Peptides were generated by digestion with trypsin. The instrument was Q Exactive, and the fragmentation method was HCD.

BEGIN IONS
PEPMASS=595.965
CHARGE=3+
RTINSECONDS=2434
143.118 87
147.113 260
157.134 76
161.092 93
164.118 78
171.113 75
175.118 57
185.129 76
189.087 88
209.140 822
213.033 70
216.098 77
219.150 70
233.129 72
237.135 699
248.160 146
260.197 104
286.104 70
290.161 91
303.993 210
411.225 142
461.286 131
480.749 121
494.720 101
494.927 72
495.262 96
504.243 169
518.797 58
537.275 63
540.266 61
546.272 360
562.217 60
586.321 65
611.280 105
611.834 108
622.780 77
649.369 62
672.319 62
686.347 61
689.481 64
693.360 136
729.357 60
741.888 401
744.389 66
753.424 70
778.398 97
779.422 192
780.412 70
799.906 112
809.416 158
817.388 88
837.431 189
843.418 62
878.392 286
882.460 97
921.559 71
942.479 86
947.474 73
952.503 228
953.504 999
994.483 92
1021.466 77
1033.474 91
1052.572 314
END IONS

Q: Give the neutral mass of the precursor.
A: 1784.873 Da, calculated as (m/z − 1.00728) × 3.

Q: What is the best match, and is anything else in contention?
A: TSDPYADDPIRHSALK
Probability correct: 99%

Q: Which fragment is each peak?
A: {"y1": 147.11, "a2": 161.09, "b2": 189.09, "y2": 260.20, "b3-H2O": 286.10, "y8++": 461.29, "y13+++": 494.93, "y13+++ iso1": 495.26, "y9++": 518.80, "y11++": 611.83, "y12++": 693.36, "y13++": 741.89, "y8": 921.56}
Probable second peptide in the scan: HVAEVLEYTK (2+, m/z 594.82): b2 237.14, y2 248.16, y3 411.23, y4 540.27, b6 649.37, y8 952.50